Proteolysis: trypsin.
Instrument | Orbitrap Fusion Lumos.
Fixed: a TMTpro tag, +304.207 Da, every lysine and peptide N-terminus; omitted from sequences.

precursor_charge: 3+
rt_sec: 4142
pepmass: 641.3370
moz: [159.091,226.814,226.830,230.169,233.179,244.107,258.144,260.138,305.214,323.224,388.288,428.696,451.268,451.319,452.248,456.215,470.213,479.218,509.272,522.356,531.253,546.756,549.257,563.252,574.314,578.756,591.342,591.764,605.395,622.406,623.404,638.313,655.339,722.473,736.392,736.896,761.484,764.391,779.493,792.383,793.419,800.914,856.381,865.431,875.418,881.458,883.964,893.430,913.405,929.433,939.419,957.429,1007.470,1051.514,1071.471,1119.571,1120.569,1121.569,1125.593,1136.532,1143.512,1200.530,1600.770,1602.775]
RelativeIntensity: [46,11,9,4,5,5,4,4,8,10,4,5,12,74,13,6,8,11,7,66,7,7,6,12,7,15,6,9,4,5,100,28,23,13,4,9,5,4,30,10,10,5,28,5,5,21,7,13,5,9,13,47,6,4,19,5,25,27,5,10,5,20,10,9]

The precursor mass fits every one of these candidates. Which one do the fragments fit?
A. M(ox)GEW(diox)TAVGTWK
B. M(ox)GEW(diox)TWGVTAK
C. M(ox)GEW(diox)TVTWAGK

Answer: B
Matches among the b and y ions: 6 for A, 12 for B and 6 for C.

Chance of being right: 90%
Matched peaks:
m/z 159.09: W immonium
m/z 244.11: WG internal
m/z 258.14: GVT internal
m/z 305.21: intact tag
m/z 451.32: y1
m/z 452.25: b1
m/z 509.27: b2
m/z 522.36: y2
m/z 574.31: b3-64
m/z 605.40: y3-18
m/z 623.40: y3
m/z 638.31: b3
m/z 722.47: y4
m/z 761.48: y5-18
m/z 779.49: y5
m/z 792.38: b4-64
m/z 856.38: b4
m/z 893.43: b5-64
m/z 929.43: a5
m/z 939.42: b5-18
m/z 957.43: b5
m/z 1136.53: b7-64
m/z 1143.51: b6
m/z 1200.53: b7